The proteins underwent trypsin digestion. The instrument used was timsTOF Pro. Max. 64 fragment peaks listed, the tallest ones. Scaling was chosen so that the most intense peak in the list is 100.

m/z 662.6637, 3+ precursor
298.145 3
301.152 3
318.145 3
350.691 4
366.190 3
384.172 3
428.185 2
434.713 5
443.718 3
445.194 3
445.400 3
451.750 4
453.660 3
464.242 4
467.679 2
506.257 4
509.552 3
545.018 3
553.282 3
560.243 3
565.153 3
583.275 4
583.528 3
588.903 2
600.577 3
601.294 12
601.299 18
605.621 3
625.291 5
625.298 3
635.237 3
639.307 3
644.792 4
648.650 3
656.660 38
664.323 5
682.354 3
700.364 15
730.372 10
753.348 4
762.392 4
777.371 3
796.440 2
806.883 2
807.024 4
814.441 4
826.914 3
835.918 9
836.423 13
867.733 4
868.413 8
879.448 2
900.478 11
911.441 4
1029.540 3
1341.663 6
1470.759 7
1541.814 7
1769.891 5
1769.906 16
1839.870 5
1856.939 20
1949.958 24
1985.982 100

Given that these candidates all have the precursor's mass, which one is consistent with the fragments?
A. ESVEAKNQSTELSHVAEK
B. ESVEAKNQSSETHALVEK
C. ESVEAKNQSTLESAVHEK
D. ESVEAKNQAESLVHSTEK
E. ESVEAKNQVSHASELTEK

D. Matched b and y ions per candidate: 8 for A, 8 for B, 8 for C, 14 for D and 8 for E.

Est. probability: 0.99
Fragment annotation:
298.15: b3-H2O
301.15: y5(2+)
350.69: y6(2+)
434.71: b8-H2O(2+)
443.72: b8(2+)
445.19: b4
464.24: y4
506.26: y9-H2O(2+)
601.29: y5
656.66: precursor-H2O(3+)
682.35: y6-H2O
700.36: y6
762.39: y14-H2O(2+)
826.91: y15-H2O(2+)
835.92: y15(2+)
836.42: y15(2+) isotope
868.41: b8-H2O
900.48: y8
911.44: b17-H2O(2+)
1470.76: y13
1541.81: y14
1769.91: y16
1839.87: b17
1856.94: y17
1985.98: precursor